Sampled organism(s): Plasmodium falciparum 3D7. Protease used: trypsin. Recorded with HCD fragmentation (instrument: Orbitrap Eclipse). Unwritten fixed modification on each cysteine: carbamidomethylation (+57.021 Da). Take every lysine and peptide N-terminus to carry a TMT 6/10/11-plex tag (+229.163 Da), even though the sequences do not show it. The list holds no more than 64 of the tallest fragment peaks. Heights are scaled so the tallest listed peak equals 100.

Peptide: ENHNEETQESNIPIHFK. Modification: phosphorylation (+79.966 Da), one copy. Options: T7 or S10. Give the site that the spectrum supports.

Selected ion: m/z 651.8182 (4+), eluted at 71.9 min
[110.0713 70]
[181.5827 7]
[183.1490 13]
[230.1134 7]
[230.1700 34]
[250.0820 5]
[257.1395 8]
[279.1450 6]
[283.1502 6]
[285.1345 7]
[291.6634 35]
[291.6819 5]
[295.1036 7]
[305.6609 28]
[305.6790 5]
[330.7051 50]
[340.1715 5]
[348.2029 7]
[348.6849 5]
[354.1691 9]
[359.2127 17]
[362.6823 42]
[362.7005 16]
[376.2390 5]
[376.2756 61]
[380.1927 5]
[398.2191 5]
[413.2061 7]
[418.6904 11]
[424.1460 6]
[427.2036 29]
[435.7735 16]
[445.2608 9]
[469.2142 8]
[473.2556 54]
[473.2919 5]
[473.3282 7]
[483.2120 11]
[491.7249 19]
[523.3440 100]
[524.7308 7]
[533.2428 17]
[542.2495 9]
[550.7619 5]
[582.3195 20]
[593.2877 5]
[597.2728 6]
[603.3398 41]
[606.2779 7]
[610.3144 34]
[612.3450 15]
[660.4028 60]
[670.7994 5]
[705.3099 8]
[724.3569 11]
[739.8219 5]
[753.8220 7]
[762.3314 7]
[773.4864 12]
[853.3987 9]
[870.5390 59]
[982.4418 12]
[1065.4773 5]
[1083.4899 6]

What is seen for b7^2 at 542.2495, b8^2 at 606.2779 and b7 at 1083.4899 fits S10 and does not fit T7. Assigned site S10: ENHNEETQES(ph)NIPIHFK.

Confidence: 98%
Peak identities: y2 (523.3440), imm. H (110.0713), y1 (376.2756), y3 (660.4028), y5 (870.5390), b2 (473.2556), y3^2 (330.7051), b4^2 (362.6823), whole tag (230.1700), b3 (610.3144), b5^2 (427.2036), b3^2 (305.6609), a3 (582.3195), b6^2 (491.7249), b7-18^2 (533.2428), b1 (359.2127), y5^2 (435.7735), b6 (982.4418), y4 (773.4864), b6-17^2 (483.2120), b5-17^2 (418.6904), b4 (724.3569), a2 (445.2608), b7^2 (542.2495), b4-17^2 (354.1691), b5 (853.3987), HF-28 internal (257.1395), b10-98^2 (705.3099), b11-98^2 (762.3314), TQ internal (230.1134), b8^2 (606.2779), HF internal (285.1345), PIH internal (348.2029), b7 (1083.4899), b8-18^2 (597.2728), IHF internal (398.2191), b9^2 (670.7994), b3-17 (593.2877), b7-18 (1065.4773)